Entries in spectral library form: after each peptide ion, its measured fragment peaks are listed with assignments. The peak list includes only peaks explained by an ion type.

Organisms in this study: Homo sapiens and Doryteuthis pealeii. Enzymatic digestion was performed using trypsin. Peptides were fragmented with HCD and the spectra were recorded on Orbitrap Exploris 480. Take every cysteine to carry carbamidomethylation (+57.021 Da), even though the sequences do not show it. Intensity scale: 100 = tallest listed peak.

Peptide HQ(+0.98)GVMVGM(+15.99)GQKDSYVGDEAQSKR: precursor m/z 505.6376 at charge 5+
175.12	100	y1
267.11	22	b2
359.70	16	y6²⁺
390.25	32	y3
395.20	16	a4
423.20	58	b4
445.72	62	y8²⁺
495.25	25	y9²⁺
518.30	19	y4
554.24	61	b5
577.26	33	b11-NH3²⁺
589.34	37	y5
718.38	17	y6
833.41	16	y7
890.43	56	y8
989.49	16	y9
Chance of being right: 0.95